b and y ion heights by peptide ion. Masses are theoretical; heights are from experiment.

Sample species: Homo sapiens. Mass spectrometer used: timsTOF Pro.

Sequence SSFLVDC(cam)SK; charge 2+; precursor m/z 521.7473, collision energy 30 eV
234.145=0.28 y2, 394.175=0.37 y3,
509.202=1.00 y4, 608.271=0.49 y5,
721.355=0.34 y6, 868.423=0.26 y7,
955.455=0.12 y8

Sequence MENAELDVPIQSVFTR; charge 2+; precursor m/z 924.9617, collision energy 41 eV
276.167=0.76 y2, 375.133=0.97 b3,
423.235=0.65 y3, 446.170=0.85 b4,
575.213=0.60 b5, 609.336=0.67 y5,
688.297=0.60 b6, 737.394=0.57 y6,
803.324=0.86 b7, 850.478=0.56 y7,
902.392=0.76 b8, 947.531=1.00 y8,
1046.599=0.66 y9, 1112.529=0.46 b10,
1161.626=0.73 y10, 1274.710=0.58 y11,
1403.753=0.62 y12, 1474.790=0.51 y13

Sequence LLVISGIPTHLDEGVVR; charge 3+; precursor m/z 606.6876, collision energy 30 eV
227.175=0.62 b2, 326.244=0.34 b3,
439.328=0.35 b4, 462.749=0.64 y8^2+,
513.272=0.64 y9^2+, 516.316=0.16 b10^2+,
559.320=0.15 y5, 561.799=1.00 y10^2+,
618.341=0.38 y11^2+, 646.852=0.21 y12^2+,
674.347=0.25 y6, 690.367=0.48 y13^2+,
746.910=0.52 y14^2+, 787.431=0.43 y7,
796.444=0.26 y15^2+, 852.986=0.37 y16^2+,
924.490=0.34 y8, 1025.537=0.27 y9,
1122.590=0.09 y10

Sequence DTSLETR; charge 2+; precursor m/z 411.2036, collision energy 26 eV
276.167=0.43 y2, 405.209=0.30 y3,
518.293=0.24 y4, 605.325=1.00 y5,
706.373=0.26 y6

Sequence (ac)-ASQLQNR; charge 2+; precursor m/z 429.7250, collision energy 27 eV
329.146=0.69 b3, 417.220=0.66 y3,
530.305=0.53 y4, 658.363=0.85 y5,
745.395=1.00 y6